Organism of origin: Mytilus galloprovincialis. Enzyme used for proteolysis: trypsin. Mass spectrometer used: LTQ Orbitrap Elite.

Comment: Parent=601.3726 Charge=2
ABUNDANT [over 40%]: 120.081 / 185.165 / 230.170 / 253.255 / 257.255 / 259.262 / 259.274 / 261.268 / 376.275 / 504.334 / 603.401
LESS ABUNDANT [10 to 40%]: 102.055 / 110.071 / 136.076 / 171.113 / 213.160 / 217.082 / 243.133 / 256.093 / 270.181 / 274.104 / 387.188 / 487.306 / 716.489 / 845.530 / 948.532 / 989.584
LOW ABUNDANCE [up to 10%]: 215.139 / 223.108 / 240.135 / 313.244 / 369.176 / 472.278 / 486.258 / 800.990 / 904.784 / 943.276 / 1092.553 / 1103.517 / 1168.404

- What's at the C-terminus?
  Lysine, K.

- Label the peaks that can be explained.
  376.28 -> y1+ | 504.33 -> y2+ | 603.40 -> y3+ | 716.49 -> y4+ | 845.53 -> y5+ | 989.58 -> y7+ | 213.16 -> b2+ | 270.18 -> b3+ | 486.26 -> b5+ | 487.31 -> y2-NH3+ | 185.17 -> a2+ | 171.11 -> int IG | 215.14 -> int EL-CO | 217.08 -> int SE | 243.13 -> int EL | 256.09 -> int GSE-H2O | 274.10 -> int GSE | 387.19 -> int IGSE | 102.06 -> immonium E | 230.17 -> intact tag

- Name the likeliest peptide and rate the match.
  VIGSELVQK(tmt) (99%)

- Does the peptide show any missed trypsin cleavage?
  It has none.